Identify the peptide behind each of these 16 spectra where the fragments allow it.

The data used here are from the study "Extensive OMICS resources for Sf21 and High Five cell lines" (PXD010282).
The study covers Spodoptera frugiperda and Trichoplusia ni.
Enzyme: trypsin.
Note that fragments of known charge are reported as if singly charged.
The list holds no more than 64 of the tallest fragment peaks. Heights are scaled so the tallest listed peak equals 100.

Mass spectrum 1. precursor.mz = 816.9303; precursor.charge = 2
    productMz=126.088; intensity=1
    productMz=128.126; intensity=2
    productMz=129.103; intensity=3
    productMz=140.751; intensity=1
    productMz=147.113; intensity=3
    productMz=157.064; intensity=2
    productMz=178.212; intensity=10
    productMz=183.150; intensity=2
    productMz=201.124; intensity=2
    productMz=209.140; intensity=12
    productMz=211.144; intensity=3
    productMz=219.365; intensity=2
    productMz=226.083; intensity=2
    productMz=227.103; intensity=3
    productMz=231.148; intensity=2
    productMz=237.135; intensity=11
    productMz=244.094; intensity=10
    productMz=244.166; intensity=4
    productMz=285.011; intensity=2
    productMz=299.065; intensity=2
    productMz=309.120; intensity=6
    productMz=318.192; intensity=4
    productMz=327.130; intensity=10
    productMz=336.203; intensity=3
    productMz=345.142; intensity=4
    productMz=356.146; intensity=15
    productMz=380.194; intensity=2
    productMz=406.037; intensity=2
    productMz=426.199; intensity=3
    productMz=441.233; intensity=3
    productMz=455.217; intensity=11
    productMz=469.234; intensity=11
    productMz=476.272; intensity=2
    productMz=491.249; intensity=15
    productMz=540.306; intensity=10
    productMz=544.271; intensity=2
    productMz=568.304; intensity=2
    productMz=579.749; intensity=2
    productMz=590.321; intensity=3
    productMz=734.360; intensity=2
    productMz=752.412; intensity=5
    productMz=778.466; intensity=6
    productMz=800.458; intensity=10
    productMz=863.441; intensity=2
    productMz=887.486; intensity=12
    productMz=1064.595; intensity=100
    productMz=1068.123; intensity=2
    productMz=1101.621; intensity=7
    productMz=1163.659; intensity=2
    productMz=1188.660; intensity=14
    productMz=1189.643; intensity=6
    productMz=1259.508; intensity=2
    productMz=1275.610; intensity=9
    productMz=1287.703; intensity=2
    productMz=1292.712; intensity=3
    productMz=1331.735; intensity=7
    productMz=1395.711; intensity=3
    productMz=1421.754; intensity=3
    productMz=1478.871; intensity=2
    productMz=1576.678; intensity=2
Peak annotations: 147.113 y1 +K | 491.249 y4 +TNE | 590.321 y5 +V | 800.458 y7 +PL | 887.486 y8 +S | 1101.621 y10 +TL | 1188.660 y11 +S | 1287.703 y12 +V | 244.094 b2 +EN | 345.142 b3 +T | 129.103 y1-H2O | 226.083 b2-H2O | 327.130 b3-H2O | 426.199 b4-H2O
Candidate peptides:
1. ENTVSTLSPLVTNEK as its M+1 isotope - 99%

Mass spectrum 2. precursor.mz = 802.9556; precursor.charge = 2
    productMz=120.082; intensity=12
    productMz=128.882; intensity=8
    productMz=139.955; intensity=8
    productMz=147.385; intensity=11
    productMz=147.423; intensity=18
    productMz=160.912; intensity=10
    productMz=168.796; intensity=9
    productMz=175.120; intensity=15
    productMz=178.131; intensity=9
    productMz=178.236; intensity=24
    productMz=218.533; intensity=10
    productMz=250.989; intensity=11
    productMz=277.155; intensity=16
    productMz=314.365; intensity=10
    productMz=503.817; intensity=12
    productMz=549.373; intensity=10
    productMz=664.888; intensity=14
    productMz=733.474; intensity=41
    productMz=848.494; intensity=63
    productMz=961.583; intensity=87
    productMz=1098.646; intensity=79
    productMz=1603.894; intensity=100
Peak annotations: 175.120 y1 +R | 733.474 y6 | 848.494 y7 +D | 961.583 y8 +L | 1098.646 y9 +H | 277.155 b2 +IY | 1603.894 parent | 120.082 F immonium
Candidate peptides:
1. IYTQHLDALVFKR as its M+1 isotope - 99%

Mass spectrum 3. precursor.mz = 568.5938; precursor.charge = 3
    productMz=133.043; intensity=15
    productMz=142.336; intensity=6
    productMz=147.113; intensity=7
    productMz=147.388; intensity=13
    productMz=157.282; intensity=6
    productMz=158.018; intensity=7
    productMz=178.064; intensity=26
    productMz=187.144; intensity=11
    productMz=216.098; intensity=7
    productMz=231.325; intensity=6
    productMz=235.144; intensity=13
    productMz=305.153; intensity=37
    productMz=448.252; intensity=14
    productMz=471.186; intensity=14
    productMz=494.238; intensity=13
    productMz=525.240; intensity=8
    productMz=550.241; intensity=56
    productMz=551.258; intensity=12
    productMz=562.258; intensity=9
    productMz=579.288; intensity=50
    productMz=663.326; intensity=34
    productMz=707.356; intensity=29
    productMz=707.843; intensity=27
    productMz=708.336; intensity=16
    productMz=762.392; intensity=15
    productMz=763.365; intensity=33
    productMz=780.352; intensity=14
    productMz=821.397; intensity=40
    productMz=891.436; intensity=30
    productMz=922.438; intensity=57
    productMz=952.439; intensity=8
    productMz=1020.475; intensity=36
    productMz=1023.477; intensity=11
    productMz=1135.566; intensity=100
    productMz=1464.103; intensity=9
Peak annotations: 550.241 y4 | 663.326 y5 +L | 762.392 y6 +V | 891.436 y7 +E | 1020.475 y8 +E | 707.843 y12 2+ | 133.043 a1 | 562.258 parent-H2O 3+
Candidate peptides:
1. C[Carbamidomethyl]QGSLHEEVLC[Carbamidomethyl]TNR as its M+1 isotope - 90%

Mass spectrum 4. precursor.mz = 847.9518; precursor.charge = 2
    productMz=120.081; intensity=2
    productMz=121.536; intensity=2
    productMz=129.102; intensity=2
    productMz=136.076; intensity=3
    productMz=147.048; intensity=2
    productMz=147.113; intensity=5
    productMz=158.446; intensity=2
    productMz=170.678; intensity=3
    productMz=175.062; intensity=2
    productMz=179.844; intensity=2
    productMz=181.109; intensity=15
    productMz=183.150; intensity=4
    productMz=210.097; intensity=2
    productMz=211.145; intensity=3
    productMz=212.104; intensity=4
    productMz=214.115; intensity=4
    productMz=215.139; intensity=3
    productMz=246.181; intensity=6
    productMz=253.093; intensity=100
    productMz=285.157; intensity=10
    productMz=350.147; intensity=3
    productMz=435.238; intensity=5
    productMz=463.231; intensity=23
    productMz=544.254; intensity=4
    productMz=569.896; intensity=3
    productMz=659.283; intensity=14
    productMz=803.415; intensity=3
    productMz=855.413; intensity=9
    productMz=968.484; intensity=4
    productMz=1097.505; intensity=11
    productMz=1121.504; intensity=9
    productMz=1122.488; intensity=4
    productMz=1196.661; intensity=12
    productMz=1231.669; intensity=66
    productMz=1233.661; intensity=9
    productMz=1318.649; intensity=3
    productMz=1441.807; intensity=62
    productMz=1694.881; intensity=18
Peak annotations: 147.113 y1 +K | 246.181 y2 +V | 1231.669 y11 | 1441.807 y13 +PL | 253.093 b2 +HD | 350.147 b3 +P | 463.231 b4 +L | 1121.504 b10 | 129.102 y1-H2O | 435.238 a4 | 183.150 internal PL-CO | 211.145 internal PL | 212.104 internal PN | 215.139 internal LT | 544.254 internal PNGFQ | 659.283 internal PNGFQD | 120.081 F immonium
Candidate peptides:
1. HDPLPNGFQDLTIVK as its M+1 isotope - 90%

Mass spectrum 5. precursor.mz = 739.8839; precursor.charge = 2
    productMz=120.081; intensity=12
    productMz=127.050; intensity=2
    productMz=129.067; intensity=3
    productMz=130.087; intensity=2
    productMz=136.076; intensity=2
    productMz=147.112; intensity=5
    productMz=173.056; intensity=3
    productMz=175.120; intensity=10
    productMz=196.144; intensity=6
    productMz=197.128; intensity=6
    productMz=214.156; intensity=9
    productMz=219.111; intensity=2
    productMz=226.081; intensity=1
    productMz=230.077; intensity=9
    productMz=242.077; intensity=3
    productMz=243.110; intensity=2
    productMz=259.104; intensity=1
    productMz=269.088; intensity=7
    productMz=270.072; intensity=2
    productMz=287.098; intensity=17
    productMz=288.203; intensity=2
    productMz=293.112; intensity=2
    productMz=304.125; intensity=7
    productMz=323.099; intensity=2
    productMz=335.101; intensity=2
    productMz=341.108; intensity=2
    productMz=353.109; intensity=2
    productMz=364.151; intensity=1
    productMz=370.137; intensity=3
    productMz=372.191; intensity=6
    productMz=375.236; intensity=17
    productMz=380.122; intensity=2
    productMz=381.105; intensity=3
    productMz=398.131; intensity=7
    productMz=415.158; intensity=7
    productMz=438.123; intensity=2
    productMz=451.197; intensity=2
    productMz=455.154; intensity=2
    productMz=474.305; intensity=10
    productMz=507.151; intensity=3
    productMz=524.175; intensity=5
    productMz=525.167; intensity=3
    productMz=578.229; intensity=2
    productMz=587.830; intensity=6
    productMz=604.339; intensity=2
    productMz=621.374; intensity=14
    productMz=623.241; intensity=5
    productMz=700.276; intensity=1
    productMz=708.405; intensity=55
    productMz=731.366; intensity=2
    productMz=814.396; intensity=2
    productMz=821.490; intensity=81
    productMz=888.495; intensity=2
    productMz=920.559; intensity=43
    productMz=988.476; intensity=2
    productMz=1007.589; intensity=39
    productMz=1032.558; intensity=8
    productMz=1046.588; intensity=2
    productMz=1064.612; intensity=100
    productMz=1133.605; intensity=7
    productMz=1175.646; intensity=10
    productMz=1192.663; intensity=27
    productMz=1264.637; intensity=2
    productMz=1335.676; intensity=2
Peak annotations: 175.120 y1 +R | 288.203 y2 +I | 375.236 y3 +S | 474.305 y4 +V | 621.374 y5 +F | 708.405 y6 +S | 821.490 y7 +L | 920.559 y8 +V | 1007.589 y9 +S | 1064.612 y10 +G | 1192.663 y11 +Q | 173.056 b2 +GN[Deamidated] | 287.098 b3 +N | 415.158 b4 +Q | 1175.646 y11-NH3 | 587.830 y11-H2O 2+ | 269.088 b3-H2O | 270.072 b3-NH3 | 398.131 b4-NH3 | 455.154 b5-NH3 | 259.104 a3 | 731.366 parent-NH3 2+ | 230.077 internal N[Deamidated]N | 243.110 internal NQ | 372.191 internal QGSV | 120.081 F immonium
Candidate peptides:
1. GN[Deamidated]NQGSVLSFVSIR - 98%

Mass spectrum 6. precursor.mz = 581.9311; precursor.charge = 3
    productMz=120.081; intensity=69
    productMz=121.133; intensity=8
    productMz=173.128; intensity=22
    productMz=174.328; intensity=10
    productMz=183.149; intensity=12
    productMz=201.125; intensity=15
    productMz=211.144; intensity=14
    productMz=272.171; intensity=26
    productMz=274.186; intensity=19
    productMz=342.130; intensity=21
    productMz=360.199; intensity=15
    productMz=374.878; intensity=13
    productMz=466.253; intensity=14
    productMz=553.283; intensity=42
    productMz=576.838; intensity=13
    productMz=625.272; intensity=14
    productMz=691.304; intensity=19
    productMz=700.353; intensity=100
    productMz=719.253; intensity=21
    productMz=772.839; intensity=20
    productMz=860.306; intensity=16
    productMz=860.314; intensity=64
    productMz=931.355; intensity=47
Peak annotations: 272.171 y2 +PR | 466.253 y4 +GH | 553.283 y5 +S | 700.353 y6 +F | 625.272 y11 2+ | 201.125 b2 +SL | 860.314 b7 | 931.355 b8 +A | 173.128 a2 | 120.081 F immonium
Candidate peptides:
1. SLFFPDDAIFSGHPR and a calcium ion in place of two protons (+37.947 Da), position not fixed by the fragments - 90%

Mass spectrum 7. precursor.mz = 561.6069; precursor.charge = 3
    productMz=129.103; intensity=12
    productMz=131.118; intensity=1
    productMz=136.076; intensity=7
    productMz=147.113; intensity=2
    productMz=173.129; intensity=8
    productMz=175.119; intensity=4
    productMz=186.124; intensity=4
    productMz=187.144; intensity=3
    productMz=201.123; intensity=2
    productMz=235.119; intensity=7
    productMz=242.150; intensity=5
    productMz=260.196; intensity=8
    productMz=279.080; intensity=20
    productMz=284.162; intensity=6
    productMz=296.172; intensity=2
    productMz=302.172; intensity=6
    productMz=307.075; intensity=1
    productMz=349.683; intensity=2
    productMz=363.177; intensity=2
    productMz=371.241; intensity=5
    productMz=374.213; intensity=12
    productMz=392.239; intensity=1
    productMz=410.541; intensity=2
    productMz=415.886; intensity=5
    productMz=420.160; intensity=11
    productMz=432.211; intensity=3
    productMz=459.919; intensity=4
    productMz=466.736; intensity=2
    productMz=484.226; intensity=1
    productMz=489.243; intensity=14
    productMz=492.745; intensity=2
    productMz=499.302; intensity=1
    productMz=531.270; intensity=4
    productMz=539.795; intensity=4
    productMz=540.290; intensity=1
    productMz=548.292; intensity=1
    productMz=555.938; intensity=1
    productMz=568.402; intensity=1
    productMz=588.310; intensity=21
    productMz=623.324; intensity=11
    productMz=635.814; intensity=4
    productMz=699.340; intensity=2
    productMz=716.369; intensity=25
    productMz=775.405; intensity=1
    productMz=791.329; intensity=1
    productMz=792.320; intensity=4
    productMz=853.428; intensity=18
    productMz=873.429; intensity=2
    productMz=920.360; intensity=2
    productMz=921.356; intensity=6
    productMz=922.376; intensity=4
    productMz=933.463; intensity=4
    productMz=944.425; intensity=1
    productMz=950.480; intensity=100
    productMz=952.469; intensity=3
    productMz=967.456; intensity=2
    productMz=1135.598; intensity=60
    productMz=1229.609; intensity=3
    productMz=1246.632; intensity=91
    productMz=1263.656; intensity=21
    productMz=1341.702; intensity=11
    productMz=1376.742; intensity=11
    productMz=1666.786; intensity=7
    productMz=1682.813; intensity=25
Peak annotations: 175.119 y1 +R | 374.213 y3 +QA | 489.243 y4 +D | 588.310 y5 +V | 716.369 y6 +Q | 853.428 y7 +H | 950.480 y8 +P | 539.795 y9 2+ +K | 1135.598 y10 +G | 1263.656 y11 +Q | 1376.742 y12 +L | 307.075 b2 +C[Pyro-carbamidomethyl]Y | 420.160 b3 +L | 967.456 b8 | 484.226 b8 2+ | 699.340 y6-NH3 | 349.683 y6-H2O 2+ | 933.463 y8-NH3 | 466.736 y8-H2O 2+ | 1246.632 y11-NH3 | 623.324 y11-H2O 2+ | 279.080 a2 | 555.938 parent-NH3 3+ | 1682.813 parent | 186.124 internal GK | 235.119 internal PH | 242.150 internal LQ | 363.177 internal PHQ | 136.076 Y immonium
Candidate peptides:
1. C[Pyro-carbamidomethyl]YLQGKPHQVDQAR - 75%

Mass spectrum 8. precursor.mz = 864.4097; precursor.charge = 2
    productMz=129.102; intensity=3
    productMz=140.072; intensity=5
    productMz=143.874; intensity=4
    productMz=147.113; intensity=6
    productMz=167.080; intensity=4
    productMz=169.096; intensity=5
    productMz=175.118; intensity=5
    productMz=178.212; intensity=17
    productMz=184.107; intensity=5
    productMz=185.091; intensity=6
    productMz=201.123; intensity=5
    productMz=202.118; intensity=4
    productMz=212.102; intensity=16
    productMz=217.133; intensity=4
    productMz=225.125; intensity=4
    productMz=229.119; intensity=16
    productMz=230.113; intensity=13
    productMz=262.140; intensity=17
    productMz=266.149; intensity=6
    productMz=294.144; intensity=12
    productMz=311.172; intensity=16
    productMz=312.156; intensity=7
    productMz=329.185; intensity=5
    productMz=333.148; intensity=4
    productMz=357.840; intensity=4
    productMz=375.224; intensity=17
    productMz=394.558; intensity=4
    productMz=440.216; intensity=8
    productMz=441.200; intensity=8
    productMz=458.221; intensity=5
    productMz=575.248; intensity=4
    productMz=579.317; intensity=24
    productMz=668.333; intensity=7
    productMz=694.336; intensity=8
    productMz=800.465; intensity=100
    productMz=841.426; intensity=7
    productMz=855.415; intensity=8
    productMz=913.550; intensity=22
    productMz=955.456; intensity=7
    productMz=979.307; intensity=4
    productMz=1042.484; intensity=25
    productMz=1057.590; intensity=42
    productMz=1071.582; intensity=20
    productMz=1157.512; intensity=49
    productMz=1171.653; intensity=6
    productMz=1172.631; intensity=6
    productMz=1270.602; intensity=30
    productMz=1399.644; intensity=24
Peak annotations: 147.113 y1 +K | 262.140 y2 +D | 375.224 y3 +L | 579.317 y5 +GF | 694.336 y6 +N[Deamidated] | 955.456 y8 +NF | 1042.484 y9 +S | 1157.512 y10 +D | 1270.602 y11 +L | 1399.644 y12 +E | 230.113 b2 +QT | 329.185 b3 +V | 458.221 b4 +E | 129.102 y1-H2O | 212.102 b2-H2O | 311.172 b3-H2O | 312.156 b3-NH3 | 440.216 b4-H2O | 441.200 b4-NH3 | 668.333 b6-H2O | 202.118 a2 | 855.415 parent-H2O 2+ | 201.123 internal TV | 229.119 internal VE
Candidate peptides:
1. QTVELDSNFN[Deamidated]GFLDK - 98%

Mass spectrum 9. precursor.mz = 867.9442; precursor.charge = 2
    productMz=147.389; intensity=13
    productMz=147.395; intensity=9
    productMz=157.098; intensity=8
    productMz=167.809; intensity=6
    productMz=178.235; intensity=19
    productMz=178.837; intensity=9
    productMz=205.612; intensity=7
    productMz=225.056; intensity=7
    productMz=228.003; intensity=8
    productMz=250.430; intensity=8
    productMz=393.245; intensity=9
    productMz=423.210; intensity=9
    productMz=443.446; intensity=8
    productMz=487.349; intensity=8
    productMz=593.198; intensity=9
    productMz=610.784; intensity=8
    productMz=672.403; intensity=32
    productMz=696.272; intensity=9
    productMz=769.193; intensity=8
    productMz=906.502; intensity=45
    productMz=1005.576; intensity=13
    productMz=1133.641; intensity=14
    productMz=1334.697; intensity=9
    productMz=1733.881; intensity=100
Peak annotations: 672.403 y6 | 906.502 y8 +AY | 1005.576 y9 +V | 1133.641 y10 +Q | 1334.697 y12 +NS | 157.098 a2 | 1733.881 parent
Candidate peptides:
1. SPSQNSQVAYPSVITR as its M+1 isotope - 90%

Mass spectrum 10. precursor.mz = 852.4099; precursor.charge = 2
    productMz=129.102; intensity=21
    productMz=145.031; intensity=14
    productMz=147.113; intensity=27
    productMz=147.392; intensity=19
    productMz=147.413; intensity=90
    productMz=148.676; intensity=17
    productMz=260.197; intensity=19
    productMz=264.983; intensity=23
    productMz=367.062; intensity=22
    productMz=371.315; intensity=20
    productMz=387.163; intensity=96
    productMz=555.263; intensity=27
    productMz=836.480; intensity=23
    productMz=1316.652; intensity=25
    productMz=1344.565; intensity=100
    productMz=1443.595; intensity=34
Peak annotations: 147.113 y1 +K | 260.197 y2 +I | 1316.652 y12 | 387.163 b3 +RDD | 1344.565 b12 | 129.102 y1-H2O
Candidate peptides:
1. RDDPAC[Carbamidomethyl]LATNDDVIK as its M+1 isotope - 90%

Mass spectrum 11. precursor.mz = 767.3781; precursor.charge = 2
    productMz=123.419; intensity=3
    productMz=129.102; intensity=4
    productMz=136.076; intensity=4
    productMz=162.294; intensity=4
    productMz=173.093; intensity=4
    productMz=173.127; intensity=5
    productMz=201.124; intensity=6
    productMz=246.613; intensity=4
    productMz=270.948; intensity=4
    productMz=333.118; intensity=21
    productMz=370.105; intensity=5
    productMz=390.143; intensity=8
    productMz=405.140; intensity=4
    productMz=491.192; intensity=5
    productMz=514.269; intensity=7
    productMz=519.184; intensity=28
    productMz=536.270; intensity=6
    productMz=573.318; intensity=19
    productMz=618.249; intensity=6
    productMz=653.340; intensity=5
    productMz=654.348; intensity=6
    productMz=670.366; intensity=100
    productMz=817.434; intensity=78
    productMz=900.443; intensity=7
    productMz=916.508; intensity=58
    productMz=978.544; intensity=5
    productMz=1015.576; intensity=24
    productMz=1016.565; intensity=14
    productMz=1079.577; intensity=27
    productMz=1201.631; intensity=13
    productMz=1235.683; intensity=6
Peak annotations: 573.318 y5 | 670.366 y6 +P | 817.434 y7 +F | 916.508 y8 +V | 1015.576 y9 +V | 1201.631 y11 +GE | 333.118 b2 +NW[Dioxidation] | 390.143 b3 +G | 519.184 b4 +E | 618.249 b5 +V | 653.340 y6-NH3 | 405.140 internal W[Dioxidation]GE
Candidate peptides:
1. NW[Dioxidation]GEVVFPPPFGR - 90%

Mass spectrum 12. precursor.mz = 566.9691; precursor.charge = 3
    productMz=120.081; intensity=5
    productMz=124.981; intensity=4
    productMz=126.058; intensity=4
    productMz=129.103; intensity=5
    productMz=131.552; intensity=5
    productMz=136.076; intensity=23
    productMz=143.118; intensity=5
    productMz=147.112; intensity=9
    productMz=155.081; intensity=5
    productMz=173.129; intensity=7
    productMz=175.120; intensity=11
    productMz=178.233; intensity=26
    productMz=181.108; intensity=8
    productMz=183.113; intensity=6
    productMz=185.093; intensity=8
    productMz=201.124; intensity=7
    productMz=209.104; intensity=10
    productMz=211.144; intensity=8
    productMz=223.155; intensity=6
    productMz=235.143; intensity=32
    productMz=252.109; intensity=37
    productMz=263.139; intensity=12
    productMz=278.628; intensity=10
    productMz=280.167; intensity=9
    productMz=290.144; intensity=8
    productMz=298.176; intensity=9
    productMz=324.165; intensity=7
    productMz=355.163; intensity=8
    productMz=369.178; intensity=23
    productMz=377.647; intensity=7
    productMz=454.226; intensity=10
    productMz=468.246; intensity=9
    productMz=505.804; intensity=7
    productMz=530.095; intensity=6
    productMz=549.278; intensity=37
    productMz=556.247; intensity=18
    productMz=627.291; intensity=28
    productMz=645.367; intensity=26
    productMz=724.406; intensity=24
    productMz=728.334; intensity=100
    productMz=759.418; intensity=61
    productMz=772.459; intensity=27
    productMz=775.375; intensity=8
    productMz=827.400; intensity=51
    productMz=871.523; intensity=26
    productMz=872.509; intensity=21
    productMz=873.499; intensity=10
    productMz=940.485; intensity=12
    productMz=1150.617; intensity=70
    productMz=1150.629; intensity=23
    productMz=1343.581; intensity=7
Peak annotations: 175.120 y1 +R | 290.144 y2 +D | 556.247 y4 +HE | 278.628 y4 2+ | 627.291 y5 +A | 728.334 y6 +T | 827.400 y7 +V | 940.485 y8 +L | 1150.617 y10 +PL | 724.406 y13 2+ +PSL | 252.109 b2 +[Carbamyl]-AH | 549.278 b5 +PSL | 759.418 b7 +PL | 872.509 b8 +L | 173.129 internal SL-CO | 181.108 internal AH-CO | 183.113 internal SL-H2O | 185.093 internal PS | 201.124 internal SL | 209.104 internal AH | 211.144 internal LP | 280.167 internal PSL-H2O | 298.176 internal PSL
Candidate peptides:
1. [Carbamyl]-AHPSLPLLVTAHEDR - 80%

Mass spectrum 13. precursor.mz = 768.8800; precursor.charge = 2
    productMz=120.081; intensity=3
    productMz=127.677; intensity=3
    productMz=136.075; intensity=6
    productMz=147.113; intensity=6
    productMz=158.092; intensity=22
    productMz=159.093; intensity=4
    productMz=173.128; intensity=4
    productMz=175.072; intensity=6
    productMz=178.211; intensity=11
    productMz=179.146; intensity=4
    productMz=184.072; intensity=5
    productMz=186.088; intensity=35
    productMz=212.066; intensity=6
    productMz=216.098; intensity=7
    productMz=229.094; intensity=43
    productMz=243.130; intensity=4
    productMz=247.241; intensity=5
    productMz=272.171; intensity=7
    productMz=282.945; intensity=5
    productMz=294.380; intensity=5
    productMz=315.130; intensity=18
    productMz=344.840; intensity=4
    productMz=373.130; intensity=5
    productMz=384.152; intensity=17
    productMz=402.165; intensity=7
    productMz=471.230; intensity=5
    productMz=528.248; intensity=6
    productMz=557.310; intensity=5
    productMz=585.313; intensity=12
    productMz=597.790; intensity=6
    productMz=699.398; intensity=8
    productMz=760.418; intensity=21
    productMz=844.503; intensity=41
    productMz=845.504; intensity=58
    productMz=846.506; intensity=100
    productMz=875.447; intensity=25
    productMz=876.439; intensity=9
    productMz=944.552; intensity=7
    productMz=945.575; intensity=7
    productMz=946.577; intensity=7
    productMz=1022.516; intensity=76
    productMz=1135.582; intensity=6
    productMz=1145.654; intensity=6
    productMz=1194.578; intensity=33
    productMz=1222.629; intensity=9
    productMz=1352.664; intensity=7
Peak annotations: 147.113 y1 +K | 760.418 y7 | 875.447 y8 +N[Deamidated] | 1022.516 y9 +F | 1135.582 y10 +I | 1222.629 y11 +S | 186.088 b2 +NA | 315.130 b3 +E | 402.165 b4 +S | 384.152 b4-H2O | 158.092 a2 | 120.081 F immonium
Candidate peptides:
1. NAESIFN[Deamidated]GLNESLK - 99%

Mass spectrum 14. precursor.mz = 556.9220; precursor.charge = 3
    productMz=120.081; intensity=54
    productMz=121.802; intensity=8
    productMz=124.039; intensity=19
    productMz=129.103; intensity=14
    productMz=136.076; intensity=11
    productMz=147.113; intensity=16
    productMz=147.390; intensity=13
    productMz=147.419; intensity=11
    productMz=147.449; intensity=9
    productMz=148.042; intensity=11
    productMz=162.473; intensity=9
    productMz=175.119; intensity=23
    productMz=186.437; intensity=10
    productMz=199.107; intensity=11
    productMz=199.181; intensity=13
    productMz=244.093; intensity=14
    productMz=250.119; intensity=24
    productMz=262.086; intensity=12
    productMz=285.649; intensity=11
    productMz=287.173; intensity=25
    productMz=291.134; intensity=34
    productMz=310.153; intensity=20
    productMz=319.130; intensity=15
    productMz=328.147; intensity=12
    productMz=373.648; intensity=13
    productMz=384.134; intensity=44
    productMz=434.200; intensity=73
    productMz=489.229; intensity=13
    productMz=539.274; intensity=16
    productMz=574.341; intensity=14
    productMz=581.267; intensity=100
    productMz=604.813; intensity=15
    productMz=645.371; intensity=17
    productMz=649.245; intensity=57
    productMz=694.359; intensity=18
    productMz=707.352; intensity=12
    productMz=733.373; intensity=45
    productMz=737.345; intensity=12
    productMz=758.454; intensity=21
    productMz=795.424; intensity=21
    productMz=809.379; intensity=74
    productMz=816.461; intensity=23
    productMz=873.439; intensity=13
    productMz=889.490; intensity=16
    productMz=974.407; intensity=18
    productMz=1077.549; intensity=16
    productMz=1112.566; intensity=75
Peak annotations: 175.119 y1 +R | 434.200 y4 +SGD | 581.267 y5 +F | 291.134 y5 2+ | 694.359 y6 +L | 809.379 y7 +D | 649.245 b5 | 373.648 b6 2+ +P | 974.407 b8 +LD | 120.081 F immonium | 136.076 Y immonium
Candidate peptides:
1. TSHYC[Carbamidomethyl]PLDLFSGDR as its M+1 isotope - 99%

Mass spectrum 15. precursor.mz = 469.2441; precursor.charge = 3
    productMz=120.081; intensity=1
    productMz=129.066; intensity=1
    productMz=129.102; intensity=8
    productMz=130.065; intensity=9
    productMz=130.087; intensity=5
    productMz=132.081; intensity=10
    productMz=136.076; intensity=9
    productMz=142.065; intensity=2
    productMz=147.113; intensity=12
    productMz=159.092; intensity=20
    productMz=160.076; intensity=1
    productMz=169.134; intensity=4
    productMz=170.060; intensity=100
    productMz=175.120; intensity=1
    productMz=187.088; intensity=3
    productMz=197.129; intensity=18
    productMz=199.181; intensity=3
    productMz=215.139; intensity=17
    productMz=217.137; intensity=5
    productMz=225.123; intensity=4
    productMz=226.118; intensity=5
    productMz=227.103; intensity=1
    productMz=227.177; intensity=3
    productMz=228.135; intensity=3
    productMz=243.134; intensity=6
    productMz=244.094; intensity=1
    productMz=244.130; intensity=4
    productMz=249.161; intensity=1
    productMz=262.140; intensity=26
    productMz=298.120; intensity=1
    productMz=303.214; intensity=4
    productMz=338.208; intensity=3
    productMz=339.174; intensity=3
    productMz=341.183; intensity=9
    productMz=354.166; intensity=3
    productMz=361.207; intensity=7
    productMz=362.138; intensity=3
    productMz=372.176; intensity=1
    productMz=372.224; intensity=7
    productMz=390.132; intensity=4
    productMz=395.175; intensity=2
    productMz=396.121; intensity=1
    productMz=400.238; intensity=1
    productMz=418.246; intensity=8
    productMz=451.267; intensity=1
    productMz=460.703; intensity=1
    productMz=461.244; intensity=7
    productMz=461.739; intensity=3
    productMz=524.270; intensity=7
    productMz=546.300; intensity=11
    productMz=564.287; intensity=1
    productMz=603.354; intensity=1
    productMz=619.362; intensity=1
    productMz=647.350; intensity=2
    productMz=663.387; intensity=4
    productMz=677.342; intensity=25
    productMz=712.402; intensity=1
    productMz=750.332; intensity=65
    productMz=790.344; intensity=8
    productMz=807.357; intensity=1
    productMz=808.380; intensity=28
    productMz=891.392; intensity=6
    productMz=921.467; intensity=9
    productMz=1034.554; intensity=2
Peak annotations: 147.113 y1 +K | 303.214 y2 +R | 418.246 y3 +N[Deamidated] | 546.300 y4 +Q | 677.342 y5 +M | 339.174 y5 2+ | 808.380 y6 +M | 921.467 y7 +L | 461.244 y7 2+ | 1034.554 y8 +I | 243.134 b2 +EL | 372.176 b3 +E | 129.102 y1-H2O | 130.087 y1-NH3 | 225.123 b2-H2O | 354.166 b3-H2O | 215.139 a2
Candidate peptides:
1. ELEILMMQN[Deamidated]RK - 95%
2. ELEILMMQ[Deamidated]NRK - 5%
These differ only in where the modification sits.

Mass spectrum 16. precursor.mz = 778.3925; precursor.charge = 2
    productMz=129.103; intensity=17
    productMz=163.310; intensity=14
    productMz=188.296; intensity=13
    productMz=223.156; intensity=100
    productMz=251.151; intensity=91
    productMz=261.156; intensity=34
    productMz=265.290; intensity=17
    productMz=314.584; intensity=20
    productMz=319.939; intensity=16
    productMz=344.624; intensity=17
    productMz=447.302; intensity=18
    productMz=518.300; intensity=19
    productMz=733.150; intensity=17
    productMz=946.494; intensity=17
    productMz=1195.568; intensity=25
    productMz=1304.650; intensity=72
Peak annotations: 261.156 y2 +NK | 518.300 y5 +SAV | 946.494 y9 | 1304.650 y12 +KDD | 251.151 b2 +HL | 1195.568 b11 | 129.103 y1-H2O | 223.156 a2
Candidate peptides:
1. HLKDDLEADSAVNK as its M+1 isotope - 90%